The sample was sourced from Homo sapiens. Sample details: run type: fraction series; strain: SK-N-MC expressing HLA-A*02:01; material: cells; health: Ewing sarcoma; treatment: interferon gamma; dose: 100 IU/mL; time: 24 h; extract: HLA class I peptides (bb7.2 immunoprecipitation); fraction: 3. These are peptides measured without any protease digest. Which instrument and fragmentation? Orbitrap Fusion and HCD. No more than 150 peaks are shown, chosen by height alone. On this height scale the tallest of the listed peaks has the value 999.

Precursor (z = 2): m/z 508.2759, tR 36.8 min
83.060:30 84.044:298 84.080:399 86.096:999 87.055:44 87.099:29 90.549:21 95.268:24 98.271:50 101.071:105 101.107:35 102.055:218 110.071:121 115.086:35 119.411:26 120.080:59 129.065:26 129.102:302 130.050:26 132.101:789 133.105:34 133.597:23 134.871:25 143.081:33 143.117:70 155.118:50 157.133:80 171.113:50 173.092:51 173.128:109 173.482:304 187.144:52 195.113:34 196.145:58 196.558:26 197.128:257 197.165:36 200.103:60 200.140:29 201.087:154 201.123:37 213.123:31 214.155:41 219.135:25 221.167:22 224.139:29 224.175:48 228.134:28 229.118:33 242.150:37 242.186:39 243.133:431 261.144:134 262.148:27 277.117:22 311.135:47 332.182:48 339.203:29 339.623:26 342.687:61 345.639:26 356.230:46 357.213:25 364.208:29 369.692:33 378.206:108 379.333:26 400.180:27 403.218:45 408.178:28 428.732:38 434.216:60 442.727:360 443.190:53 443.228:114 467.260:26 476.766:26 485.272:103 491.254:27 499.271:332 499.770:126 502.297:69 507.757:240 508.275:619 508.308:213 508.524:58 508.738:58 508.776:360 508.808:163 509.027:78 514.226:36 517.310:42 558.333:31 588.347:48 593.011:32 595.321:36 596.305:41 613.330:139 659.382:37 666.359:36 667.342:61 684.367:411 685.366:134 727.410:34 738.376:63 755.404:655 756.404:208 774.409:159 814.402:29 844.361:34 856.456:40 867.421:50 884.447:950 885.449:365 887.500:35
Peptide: KLNEQAAEL (0.99)
Calculated mass: 1014.5346 Da
Explained intensity: 69%
Cleavages seen: 7 of 8
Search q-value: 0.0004
Species: Homo sapiens
Observed mass: 1014.537 Da
Order not fixed by the main ion series: K1-L2
Fragment ions:
132.101  y1
261.144  y2
332.182  y3
403.218  y4
242.186  b2
356.230  b3
485.272  b4
613.330  b5
684.367  b6
342.687  b6++
755.404  b7
378.206  b7++
884.447  b8
442.727  b8++
243.133  y2-H2O
224.175  b2-H2O
339.203  b3-NH3
467.260  b4-H2O
595.321  b5-H2O
596.305  b5-NH3
666.359  b6-H2O
667.342  b6-NH3
738.376  b7-NH3
369.692  b7-NH3++
867.421  b8-NH3
434.216  b8-NH3++
101.107  a1
727.410  a7
856.456  a8
499.271  precursor-H2O++
508.275  precursor++
115.086  AA-CO internal
143.081  AA internal
173.092  AE-CO internal
200.103  QA internal
200.140  LN-CO internal
201.087  AE internal
228.134  LN internal
400.180  EQAA internal
443.190  NEQA internal
84.044  immonium E-H2O
84.080  immonium K-NH3
86.096  immonium L/I
87.055  immonium N
101.071  immonium Q
102.055  immonium E
87.099  immonium L/I 13C
133.105  y1 13C
262.148  y2 13C
443.228  b8++ 13C
499.770  precursor-H2O++ 13C
685.366  b6 13C
756.404  b7 13C
885.449  b8 13C